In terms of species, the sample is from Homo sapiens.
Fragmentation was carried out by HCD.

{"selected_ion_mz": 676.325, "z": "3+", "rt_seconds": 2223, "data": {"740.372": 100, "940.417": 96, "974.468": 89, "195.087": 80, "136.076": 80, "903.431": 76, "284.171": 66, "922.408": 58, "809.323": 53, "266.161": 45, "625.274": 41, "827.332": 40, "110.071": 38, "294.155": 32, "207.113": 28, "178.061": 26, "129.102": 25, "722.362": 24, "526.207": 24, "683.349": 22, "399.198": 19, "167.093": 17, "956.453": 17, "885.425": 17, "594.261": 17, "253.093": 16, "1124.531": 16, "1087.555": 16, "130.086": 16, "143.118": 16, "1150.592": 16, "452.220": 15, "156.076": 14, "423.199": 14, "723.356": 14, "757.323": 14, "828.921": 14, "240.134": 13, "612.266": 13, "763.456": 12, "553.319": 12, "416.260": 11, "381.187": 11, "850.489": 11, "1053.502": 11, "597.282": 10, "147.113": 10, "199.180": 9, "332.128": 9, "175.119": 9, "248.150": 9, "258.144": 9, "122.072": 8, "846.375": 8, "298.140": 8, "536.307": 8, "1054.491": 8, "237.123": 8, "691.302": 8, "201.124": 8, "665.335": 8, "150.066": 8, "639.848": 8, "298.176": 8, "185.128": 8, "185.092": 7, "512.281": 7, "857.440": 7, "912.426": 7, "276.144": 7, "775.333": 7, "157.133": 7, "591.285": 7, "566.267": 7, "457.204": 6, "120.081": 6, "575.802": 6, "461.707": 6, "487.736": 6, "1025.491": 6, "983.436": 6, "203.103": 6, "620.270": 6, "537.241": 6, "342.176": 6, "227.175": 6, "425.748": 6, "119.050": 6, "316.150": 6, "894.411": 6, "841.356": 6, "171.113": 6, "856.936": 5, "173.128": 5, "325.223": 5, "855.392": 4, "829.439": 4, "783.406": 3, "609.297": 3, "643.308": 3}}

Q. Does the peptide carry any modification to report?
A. Affirmative: carbamidomethylation on C4 and deamidation on N6.

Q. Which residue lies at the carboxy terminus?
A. Lysine, K.

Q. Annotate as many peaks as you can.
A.
147.11  y1
284.17  y2
399.20  y3
512.28  y4
683.35  y6
342.18  y6(2+)
740.37  y7
903.43  y8
452.22  y8(2+)
974.47  y9
487.74  y9(2+)
1087.56  y10
526.21  b4
625.27  b5
827.33  b7
940.42  b8
1053.50  b9
1124.53  b10
129.10  y1-H2O
130.09  y1-NH3
266.16  y2-H2O
381.19  y3-H2O
609.30  y5-NH3
665.34  y6-H2O
722.36  y7-H2O
885.43  y8-H2O
956.45  y9-H2O
809.32  b7-H2O
922.41  b8-H2O
461.71  b8-H2O(2+)
597.28  a5
912.43  a8
157.13  int. IA-CO
173.13  int. SL-CO
185.13  int. IA
199.18  int. LI-CO
201.12  int. SL
227.18  int. LI
253.09  int. DH
298.14  int. N[Deamidated]SL-H2O
316.15  int. N[Deamidated]SL
110.07  imm H
136.08  imm Y

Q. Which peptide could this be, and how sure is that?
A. HVEC[Carbamidomethyl]VN[Deamidated]SLIAYGGNIDHK [99%]

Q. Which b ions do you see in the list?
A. b4, b5, b7, b8, b9 and b10.

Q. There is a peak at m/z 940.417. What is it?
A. m/z 940.417 is due to b8, that is, the first 8 residues (HVECVNSL), charge 1+.